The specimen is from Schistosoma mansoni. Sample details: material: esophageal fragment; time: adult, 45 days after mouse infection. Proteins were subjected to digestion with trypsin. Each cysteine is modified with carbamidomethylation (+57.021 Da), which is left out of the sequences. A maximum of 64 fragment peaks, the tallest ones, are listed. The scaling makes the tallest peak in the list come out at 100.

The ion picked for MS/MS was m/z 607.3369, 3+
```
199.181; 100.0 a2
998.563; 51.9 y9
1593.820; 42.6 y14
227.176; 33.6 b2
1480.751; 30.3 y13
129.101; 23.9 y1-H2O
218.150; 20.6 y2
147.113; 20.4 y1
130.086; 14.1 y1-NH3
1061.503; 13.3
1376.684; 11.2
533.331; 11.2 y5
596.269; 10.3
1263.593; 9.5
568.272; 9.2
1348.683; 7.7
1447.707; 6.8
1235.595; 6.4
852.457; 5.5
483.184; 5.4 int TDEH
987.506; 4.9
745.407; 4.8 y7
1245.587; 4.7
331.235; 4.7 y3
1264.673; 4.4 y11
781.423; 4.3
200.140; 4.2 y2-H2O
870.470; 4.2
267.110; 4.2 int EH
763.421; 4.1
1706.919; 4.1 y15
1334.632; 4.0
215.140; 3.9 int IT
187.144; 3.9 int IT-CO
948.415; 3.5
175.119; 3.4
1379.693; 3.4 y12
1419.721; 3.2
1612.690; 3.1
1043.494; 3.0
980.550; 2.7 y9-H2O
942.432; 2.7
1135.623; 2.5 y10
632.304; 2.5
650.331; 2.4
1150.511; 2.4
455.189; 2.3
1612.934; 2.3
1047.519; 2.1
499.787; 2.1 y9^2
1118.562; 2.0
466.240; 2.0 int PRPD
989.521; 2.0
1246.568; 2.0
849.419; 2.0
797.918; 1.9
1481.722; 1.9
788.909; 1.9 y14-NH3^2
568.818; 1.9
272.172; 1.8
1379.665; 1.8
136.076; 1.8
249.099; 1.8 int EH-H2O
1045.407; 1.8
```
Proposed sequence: IIITDEHPRPDTTLAK
Certainty: 0.99
Monoisotopic mass: 1818.9840 Da
Precursor mass error: +2.7 ppm
Intensity explained: 72%
Cleavages seen: 12 of 15
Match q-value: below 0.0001
From protein: Acetyl-CoA acetyltransferase, cytosolic (A0A5K4F2Y1)
Residues: 241-256